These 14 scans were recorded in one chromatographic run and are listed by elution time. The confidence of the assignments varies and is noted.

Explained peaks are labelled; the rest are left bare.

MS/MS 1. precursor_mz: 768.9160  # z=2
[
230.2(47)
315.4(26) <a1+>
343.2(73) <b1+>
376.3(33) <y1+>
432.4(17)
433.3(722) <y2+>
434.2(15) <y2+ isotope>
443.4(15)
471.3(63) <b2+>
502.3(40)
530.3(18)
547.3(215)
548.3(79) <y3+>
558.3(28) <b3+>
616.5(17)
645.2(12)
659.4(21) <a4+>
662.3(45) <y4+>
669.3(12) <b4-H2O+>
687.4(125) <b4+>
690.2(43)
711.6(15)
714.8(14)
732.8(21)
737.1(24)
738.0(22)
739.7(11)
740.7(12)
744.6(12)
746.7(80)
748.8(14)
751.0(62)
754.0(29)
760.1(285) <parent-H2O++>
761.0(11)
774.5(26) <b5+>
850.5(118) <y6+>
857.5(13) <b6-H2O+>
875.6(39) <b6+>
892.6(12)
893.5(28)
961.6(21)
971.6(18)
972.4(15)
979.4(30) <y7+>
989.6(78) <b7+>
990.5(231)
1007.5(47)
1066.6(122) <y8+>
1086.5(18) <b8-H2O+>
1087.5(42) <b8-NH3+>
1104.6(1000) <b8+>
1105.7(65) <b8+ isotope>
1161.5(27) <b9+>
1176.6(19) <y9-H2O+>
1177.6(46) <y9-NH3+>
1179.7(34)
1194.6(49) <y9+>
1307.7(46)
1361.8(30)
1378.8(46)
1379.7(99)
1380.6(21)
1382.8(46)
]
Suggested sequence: [+229.1629]-LQSESTNN[+0.9840]GK[+229.1629]
P(correct): 98%
Lower-ranked matches: none close
Bond coverage: 9 of 9; Residues whose order the peaks leave open: none

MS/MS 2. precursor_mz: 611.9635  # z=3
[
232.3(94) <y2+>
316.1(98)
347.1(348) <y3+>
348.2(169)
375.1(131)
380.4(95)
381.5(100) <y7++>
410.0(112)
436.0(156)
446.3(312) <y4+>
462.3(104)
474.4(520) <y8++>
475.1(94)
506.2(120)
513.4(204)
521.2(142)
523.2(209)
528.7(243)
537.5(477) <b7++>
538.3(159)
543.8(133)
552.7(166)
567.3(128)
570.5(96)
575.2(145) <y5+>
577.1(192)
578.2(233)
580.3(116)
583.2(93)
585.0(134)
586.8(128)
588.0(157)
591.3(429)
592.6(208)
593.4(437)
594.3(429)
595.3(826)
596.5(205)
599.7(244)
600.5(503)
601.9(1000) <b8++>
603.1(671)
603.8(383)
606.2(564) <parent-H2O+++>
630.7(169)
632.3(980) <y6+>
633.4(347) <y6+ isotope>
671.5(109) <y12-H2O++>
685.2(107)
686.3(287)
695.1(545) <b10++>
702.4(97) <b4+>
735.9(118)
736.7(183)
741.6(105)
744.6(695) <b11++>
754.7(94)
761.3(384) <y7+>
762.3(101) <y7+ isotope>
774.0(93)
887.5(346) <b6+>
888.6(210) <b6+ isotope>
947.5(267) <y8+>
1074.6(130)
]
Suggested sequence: [+229.1629]-MNINGQWEGEVN[+0.9840]GR
P(correct): 95%
Lower-ranked matches: none close
Bond coverage: 8 of 13; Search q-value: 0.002; Residues whose order the peaks leave open: M1-N4, G5-Q6, G13-R14

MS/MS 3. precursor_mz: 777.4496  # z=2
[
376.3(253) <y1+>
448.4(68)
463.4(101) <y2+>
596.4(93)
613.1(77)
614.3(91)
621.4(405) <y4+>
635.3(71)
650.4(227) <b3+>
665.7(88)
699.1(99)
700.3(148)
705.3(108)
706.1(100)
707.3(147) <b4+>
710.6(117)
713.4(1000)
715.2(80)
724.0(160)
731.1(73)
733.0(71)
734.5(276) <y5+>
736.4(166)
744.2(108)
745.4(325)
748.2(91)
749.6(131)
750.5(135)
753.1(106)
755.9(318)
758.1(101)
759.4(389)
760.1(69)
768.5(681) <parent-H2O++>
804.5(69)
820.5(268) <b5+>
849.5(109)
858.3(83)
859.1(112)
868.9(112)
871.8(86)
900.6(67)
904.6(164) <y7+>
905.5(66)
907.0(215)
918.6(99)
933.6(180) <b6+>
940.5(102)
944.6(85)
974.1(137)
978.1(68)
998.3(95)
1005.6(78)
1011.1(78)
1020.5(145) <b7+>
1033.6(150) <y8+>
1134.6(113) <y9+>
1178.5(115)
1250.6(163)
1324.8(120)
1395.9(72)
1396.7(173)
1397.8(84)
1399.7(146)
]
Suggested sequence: [+229.1629]-W[+3.9949]TEGLISASK[+229.1629]
P(correct): 90%
Lower-ranked matches: none close
Bond coverage: 9 of 9; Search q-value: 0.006; Residues whose order the peaks leave open: none

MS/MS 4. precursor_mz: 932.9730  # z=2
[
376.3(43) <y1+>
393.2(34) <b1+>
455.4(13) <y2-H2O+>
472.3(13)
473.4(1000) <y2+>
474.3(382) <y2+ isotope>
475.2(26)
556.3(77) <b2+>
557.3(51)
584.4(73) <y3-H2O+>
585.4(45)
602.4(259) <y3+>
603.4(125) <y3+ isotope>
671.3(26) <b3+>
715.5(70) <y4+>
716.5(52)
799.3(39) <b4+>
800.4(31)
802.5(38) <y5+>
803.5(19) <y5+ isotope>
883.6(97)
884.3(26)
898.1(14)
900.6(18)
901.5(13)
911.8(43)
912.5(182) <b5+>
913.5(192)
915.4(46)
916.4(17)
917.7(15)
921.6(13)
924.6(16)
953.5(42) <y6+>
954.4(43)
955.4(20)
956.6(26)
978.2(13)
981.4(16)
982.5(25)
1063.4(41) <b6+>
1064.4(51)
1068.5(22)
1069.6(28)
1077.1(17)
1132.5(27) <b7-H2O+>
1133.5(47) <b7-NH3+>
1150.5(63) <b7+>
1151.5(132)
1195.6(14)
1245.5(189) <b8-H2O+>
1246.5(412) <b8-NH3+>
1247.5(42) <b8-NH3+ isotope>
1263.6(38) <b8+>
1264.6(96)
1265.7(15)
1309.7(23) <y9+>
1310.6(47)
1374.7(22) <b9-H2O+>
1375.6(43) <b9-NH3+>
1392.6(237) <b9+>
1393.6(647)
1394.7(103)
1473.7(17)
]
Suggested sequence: [+229.1629]-YYDQIC[+47.9847]SIEPK[+229.1629]
P(correct): 90%
Lower-ranked matches: none close
Bond coverage: 10 of 10; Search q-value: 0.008; Residues whose order the peaks leave open: none

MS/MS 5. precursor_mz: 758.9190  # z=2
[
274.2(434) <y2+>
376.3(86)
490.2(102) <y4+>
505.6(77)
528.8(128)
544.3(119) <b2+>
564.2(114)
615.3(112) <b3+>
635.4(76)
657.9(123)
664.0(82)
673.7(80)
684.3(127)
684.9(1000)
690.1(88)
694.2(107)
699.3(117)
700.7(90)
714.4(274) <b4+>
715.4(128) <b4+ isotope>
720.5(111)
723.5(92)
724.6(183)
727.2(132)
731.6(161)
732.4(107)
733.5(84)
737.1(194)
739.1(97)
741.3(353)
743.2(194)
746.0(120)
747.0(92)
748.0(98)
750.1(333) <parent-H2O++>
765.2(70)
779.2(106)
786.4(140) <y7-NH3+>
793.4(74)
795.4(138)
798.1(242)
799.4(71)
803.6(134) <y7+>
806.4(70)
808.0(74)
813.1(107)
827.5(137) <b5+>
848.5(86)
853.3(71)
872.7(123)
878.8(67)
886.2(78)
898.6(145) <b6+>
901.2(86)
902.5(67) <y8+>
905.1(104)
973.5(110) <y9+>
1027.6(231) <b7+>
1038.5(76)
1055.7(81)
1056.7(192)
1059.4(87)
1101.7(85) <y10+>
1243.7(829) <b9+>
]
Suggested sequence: [+229.1629]-WQAVLAQ[+0.9840]TDVR
P(correct): 99%
Lower-ranked matches: none close
Bond coverage: 8 of 10; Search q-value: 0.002; Residues whose order the peaks leave open: T8-D9, V10-R11

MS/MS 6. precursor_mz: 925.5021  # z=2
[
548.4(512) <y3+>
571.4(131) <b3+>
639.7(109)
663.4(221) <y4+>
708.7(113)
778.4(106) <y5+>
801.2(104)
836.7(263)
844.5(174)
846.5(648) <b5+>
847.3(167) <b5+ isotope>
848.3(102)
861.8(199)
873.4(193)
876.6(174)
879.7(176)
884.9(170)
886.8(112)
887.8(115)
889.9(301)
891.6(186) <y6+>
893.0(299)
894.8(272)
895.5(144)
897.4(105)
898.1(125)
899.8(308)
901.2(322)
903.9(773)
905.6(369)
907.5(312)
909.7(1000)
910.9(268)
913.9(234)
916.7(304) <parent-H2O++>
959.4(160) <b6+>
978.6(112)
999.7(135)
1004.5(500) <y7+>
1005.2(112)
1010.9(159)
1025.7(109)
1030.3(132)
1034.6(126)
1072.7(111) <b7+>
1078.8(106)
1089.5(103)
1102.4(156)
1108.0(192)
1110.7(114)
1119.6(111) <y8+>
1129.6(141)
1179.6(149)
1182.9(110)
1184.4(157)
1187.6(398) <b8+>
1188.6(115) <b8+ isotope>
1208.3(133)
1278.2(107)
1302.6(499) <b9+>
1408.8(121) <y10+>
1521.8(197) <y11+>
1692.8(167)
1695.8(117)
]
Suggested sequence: [+229.1629]-VLEC[+57.0215]DLLDDTAK[+229.1629]
P(correct): 99%
Lower-ranked matches: none close
Bond coverage: 9 of 11; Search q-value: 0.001; Residues whose order the peaks leave open: T10-K12

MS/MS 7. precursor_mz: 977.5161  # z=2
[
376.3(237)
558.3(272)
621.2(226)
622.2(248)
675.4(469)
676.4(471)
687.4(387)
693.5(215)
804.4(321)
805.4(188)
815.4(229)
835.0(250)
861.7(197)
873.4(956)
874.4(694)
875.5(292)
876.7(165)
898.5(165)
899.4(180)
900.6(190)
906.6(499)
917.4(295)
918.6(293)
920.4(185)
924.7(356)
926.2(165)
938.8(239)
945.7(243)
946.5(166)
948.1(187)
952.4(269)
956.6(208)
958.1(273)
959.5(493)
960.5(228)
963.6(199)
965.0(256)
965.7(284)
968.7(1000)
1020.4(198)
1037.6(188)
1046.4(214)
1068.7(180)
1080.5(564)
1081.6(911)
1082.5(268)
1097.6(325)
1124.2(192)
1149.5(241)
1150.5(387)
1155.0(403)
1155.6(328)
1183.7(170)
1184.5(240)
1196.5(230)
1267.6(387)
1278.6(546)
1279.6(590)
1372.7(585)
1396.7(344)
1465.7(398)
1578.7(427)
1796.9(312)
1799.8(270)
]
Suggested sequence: not identified

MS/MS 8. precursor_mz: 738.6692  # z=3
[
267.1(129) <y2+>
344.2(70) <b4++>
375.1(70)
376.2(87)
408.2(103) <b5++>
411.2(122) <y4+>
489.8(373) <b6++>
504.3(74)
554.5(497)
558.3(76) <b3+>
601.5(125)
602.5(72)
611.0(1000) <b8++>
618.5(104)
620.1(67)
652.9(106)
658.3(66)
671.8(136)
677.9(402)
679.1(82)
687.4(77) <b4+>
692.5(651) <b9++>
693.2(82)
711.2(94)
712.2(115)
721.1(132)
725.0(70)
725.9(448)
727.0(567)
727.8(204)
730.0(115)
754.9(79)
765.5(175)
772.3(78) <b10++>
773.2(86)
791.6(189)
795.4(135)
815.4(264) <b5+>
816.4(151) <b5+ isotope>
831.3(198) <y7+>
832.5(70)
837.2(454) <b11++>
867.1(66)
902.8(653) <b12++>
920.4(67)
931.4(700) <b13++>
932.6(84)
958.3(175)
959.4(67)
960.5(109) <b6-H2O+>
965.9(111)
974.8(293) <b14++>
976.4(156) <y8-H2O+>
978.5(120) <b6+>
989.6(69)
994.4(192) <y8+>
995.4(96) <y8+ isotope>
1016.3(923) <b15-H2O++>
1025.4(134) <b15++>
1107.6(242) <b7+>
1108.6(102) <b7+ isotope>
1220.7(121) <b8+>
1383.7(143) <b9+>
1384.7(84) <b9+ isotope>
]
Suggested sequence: [+229.1629]-VTQEQYELYC[+57.0215]EMGSTF
P(correct): 90%
Lower-ranked matches: none close
Bond coverage: 13 of 15; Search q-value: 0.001; Residues whose order the peaks leave open: V1-Q3

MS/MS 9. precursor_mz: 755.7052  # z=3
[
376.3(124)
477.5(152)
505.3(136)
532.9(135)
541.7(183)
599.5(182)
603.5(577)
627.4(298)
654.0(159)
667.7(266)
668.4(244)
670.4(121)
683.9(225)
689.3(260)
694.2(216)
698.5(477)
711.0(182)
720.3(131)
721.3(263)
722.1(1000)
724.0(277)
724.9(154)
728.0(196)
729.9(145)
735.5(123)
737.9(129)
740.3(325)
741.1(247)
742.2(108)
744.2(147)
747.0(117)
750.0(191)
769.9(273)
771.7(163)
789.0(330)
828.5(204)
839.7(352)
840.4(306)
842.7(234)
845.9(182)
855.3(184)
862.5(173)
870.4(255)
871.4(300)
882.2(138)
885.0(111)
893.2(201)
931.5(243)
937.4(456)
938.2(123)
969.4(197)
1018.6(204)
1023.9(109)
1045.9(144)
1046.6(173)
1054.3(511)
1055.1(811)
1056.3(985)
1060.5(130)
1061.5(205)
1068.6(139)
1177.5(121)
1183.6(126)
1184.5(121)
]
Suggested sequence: unknown

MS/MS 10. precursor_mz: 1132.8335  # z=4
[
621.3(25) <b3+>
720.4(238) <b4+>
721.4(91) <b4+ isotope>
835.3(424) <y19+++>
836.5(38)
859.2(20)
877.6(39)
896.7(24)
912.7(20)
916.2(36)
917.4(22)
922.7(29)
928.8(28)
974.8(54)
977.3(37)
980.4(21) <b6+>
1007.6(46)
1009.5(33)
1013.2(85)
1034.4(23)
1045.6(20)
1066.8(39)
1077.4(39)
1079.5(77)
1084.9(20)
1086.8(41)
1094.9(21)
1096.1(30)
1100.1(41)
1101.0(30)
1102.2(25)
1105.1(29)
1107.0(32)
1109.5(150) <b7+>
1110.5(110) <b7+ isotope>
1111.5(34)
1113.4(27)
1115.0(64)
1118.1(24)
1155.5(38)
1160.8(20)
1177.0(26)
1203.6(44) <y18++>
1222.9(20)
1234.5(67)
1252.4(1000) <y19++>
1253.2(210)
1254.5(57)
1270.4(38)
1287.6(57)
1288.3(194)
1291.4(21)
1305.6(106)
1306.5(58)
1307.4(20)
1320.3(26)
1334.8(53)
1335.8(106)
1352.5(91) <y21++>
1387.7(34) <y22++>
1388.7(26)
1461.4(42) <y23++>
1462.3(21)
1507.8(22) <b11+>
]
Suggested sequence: [+229.1629]-NYNVPYEPDSVVM[+15.9949]AEAPPGVETDLIDVGFTDDVK[+229.1629]K[+229.1629] picked at isotope +1
P(correct): 90%
Lower-ranked matches: none close
Bond coverage: 10 of 34; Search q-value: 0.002; Residues whose order the peaks leave open: N1-N3, P5-Y6, P8-V11, E15-A16, P18-K35

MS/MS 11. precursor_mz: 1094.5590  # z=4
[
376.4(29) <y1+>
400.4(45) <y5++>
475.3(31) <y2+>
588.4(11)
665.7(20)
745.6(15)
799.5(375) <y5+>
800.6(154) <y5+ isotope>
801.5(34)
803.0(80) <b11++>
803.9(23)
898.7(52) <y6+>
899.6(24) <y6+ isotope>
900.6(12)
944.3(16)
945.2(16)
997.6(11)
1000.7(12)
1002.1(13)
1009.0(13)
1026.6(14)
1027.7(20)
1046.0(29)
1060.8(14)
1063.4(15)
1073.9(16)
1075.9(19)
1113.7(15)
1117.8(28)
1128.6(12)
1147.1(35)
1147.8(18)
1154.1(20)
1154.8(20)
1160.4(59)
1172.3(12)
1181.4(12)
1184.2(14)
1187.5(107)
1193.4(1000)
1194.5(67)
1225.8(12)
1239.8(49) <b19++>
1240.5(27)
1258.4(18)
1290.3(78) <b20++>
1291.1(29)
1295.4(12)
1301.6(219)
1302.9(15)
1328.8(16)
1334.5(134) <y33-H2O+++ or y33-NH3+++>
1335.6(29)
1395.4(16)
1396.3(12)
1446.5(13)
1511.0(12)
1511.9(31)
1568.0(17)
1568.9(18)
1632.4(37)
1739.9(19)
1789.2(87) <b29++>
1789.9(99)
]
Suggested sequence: [+229.1629]-QTRPVQSW[+3.9949]LC[+57.0215]DPDAM[+15.9949]EQGETPLTMLQSQVPNIVK[+229.1629]
P(correct): 30%
Lower-ranked matches: none close

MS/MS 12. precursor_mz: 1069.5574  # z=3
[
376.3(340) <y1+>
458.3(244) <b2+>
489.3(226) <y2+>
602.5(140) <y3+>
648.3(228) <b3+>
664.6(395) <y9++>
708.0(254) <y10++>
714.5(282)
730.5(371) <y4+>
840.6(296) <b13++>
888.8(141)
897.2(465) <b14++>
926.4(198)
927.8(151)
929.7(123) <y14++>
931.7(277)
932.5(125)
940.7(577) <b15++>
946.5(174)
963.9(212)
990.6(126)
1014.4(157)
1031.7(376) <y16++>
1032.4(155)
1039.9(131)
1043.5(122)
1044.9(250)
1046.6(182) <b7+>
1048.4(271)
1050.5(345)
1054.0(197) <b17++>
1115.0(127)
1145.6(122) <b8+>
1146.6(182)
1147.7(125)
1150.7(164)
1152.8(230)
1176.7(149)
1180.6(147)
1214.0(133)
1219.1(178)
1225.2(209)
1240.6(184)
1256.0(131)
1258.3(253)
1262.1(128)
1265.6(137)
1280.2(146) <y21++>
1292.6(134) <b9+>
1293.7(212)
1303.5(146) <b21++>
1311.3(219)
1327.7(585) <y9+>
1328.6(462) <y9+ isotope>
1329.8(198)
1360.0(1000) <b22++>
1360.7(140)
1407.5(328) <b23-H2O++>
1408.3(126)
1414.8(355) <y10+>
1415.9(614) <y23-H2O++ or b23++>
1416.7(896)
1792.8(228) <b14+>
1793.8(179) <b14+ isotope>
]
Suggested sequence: [+229.1629]-EVW[+3.9949]PEGDVFGSQDISPEEEIQLLK[+229.1629]
P(correct): 90%
Lower-ranked matches: none close
Bond coverage: 14 of 23; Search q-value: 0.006; Residues whose order the peaks leave open: E1-V2, P4-D7, S11-D13, P16-E17, E18-I20

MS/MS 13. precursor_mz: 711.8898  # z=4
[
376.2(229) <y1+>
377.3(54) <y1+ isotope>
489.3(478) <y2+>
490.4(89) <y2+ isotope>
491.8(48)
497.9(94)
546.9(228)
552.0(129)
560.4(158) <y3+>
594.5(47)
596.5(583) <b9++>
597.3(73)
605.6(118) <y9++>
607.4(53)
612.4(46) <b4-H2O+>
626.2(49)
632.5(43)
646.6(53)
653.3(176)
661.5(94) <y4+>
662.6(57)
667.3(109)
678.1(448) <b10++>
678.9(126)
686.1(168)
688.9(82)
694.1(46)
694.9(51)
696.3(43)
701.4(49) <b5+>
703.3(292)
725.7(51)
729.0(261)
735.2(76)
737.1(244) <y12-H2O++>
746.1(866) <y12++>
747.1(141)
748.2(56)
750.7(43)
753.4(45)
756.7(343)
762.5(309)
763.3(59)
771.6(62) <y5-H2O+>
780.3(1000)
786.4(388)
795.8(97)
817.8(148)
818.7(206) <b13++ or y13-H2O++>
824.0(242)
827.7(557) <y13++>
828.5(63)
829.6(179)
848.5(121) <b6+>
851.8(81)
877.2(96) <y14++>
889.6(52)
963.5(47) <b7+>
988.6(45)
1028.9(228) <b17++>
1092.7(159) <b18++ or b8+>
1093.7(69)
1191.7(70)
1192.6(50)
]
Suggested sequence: [+229.1629]-LLSSAFDEVYPALPSDVQTAIK[+229.1629] with a sodium ion in place of a proton (+21.982 Da) (unlocalised)
P(correct): 90%
Lower-ranked matches: none close

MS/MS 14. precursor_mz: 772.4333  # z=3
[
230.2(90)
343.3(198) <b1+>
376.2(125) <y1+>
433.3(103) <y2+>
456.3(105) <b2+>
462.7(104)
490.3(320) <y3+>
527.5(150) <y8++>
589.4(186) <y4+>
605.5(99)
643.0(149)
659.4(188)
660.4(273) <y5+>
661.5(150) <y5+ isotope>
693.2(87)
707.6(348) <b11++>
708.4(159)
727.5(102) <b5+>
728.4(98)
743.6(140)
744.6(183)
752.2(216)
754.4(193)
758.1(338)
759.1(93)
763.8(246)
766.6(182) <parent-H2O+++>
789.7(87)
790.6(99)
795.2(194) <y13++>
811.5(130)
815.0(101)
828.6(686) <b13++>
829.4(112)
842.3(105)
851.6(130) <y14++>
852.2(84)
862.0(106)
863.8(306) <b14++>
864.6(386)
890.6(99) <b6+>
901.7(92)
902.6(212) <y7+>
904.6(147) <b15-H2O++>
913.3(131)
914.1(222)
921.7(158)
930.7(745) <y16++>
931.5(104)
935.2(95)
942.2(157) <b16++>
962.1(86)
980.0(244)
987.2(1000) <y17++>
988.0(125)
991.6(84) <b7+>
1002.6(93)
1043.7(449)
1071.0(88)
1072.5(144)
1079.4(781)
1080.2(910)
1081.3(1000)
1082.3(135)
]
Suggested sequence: [+229.1629]-LLGTIYTAAEEIEAVGGK[+229.1629] + a sodium ion in place of a proton (+21.982 Da) (site open)
P(correct): 90%
Lower-ranked matches: none close

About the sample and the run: The sample was sourced from Homo sapiens. The sample: fraction: 18. The peptides result from digestion with trypsin. Fragmentation was carried out by CID, with Orbitrap Fusion Lumos as the instrument. Fragment m/z values are accurate only to about 0.5.